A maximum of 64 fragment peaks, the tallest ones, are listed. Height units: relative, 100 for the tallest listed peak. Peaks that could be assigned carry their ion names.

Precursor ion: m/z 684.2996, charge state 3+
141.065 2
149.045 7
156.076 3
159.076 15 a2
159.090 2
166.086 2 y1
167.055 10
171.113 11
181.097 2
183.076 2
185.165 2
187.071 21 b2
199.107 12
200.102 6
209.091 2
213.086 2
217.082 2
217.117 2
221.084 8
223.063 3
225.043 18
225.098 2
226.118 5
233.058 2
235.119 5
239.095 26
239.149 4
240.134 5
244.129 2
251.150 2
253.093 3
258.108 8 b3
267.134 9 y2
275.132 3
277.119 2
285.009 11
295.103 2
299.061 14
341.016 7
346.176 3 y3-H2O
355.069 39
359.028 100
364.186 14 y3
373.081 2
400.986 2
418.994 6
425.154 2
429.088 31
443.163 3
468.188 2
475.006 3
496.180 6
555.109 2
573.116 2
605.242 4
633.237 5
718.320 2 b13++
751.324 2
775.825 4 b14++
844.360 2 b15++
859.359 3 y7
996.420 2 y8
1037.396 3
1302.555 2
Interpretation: DAAQKTDTSHHDQDHPTF, secure, 99%
Mods: none
Molecular formula: C85H123N27O33
Matched intensity: 17%
Bonds covered: 9 of 17
From protein: Alpha-1-antitrypsin (SERPINA1, P01009)
Location: 30-47
Species: Homo sapiens
Precursor neutral mass: 2049.877 Da

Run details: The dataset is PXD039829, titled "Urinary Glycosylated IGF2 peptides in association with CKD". This one is from Homo sapiens. Recorded for this sample: material: urine; method: CE-MS/MS, Orbitrap Velos, positive mode, HCD. Enzyme: none (no digestion step).